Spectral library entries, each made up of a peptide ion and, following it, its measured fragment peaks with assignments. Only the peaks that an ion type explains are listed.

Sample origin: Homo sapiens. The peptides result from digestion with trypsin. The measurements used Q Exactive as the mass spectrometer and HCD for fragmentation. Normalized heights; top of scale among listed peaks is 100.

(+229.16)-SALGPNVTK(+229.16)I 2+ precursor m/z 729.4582
230.17:100 cleaved tag;
289.21:5 a1;
317.20:32 b1;
360.24:19 a2;
388.24:51 b2;
473.33:28 a3;
489.36:19 y2;
501.32:31 b3;
558.34:26 b4;
590.41:30 y3;
663.91:10 b9^2;
689.47:10 y4;
720.95:14 precursor-NH3^2;
769.44:19 b6;
840.51:4 a7;
868.51:11 b7;
900.57:22 y6;
957.59:36 y7;
969.56:5 b8;
1070.67:11 y8;
1141.71:6 y9
Assignment confidence: 99%

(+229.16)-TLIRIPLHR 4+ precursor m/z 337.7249
156.59:4 y2^2;
157.11:2 y1-H2O;
158.09:5 y1-NH3;
175.12:26 y1;
230.17:16 cleaved tag;
270.19:2 internal IR;
294.17:5 y2-H2O;
295.15:3 y2-NH3;
303.22:3 a1;
312.18:24 y2;
331.22:11 b1;
357.25:100 b4^2;
413.79:9 b5^2;
425.26:4 y3;
444.30:11 b2;
452.80:3 y7^2;
522.31:5 y4;
557.38:8 b3
Assignment confidence: 99%